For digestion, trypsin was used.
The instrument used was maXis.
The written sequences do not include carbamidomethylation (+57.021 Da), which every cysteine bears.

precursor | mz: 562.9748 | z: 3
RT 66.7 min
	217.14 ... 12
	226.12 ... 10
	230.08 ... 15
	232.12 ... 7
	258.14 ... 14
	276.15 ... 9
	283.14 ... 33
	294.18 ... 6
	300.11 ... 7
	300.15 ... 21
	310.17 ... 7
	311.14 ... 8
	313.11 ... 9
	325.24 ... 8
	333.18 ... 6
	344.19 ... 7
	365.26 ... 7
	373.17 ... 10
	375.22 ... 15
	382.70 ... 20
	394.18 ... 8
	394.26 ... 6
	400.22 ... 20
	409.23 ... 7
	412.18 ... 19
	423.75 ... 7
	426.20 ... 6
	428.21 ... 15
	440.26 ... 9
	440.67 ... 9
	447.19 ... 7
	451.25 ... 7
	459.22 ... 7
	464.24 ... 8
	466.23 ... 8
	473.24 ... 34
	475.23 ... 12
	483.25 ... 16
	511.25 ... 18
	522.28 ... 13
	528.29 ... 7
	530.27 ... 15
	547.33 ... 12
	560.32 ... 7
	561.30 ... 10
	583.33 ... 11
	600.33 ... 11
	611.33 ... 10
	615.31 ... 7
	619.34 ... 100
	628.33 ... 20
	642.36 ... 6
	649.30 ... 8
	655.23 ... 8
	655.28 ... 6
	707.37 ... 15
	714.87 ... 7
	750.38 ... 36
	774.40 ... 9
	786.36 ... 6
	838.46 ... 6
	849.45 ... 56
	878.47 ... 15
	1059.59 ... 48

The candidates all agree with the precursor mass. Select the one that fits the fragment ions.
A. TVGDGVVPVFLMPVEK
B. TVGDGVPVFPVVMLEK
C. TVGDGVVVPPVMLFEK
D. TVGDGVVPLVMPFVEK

Choice D, TVGDGVVPLVMPFVEK. b and y ions matched in the spectrum: 6 for A, 5 for B, 5 for C and 11 for D.

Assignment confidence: firm, 99%
Matched peaks: 276.15 -> y2 | 375.22 -> y3 | 619.34 -> y5 | 310.17 -> y5^2 | 750.38 -> y6 | 849.45 -> y7 | 1059.59 -> y9 | 258.14 -> b3 | 373.17 -> b4 | 628.33 -> b7 | 838.46 -> b9 | 412.18 -> b5-H2O | 511.25 -> b6-H2O | 707.37 -> b8-H2O | 600.33 -> a7 | 475.23 -> internal-VMPF